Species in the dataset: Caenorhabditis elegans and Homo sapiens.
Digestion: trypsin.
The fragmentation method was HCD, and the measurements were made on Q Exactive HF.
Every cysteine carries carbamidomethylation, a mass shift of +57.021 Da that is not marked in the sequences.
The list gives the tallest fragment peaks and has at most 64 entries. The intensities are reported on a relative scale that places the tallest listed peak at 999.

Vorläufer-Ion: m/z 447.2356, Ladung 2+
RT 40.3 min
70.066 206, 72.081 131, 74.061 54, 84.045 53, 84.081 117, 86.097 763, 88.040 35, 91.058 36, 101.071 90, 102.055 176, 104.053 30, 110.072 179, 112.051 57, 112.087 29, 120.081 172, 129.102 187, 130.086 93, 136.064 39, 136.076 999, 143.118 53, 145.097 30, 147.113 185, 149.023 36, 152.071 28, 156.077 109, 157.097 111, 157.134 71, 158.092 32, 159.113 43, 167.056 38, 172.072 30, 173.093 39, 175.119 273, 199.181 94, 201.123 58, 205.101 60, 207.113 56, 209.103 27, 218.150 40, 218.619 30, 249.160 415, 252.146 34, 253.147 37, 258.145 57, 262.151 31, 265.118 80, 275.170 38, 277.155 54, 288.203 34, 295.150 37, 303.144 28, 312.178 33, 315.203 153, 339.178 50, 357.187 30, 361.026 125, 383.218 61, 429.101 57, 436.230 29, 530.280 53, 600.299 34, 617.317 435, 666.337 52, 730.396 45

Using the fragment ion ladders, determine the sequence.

Precursor m/z = 447.2356, charge = 2+, neutral mass = 892.457 Da.

y-ion ladder, read starting at the C-terminus, from H2O plus a proton (19.018):
y1 175.119: +156.101 = R
y2 312.178: +137.059 = H
y3 383.218: +71.040 = A
y4 530.280: +147.062 = F
y5 617.317: +87.037 = S
y6 730.396: +113.079 = L/I
From the final y ion to the whole peptide (MH+): 163.07 = Y

The peptide that matches is YISFAHR, with a calculated mass of 892.456 Da. Note that the steps do not separate L from I.

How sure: high
Peaks accounted for: 136.08 imm(Y), 86.10 imm(L/I), 617.32 y(5), 249.16 a(2), 175.12 y(1), 110.07 imm(H), 120.08 imm(F), 383.22 y(3), 201.12 internal-IS, 277.16 b(2), 530.28 y(4), 730.40 y(6), 295.15 y(2)-17, 312.18 y(2), 158.09 y(1)-17, 357.19 y(6)-17(2+), 112.09 imm(R-17), 209.10 internal-AH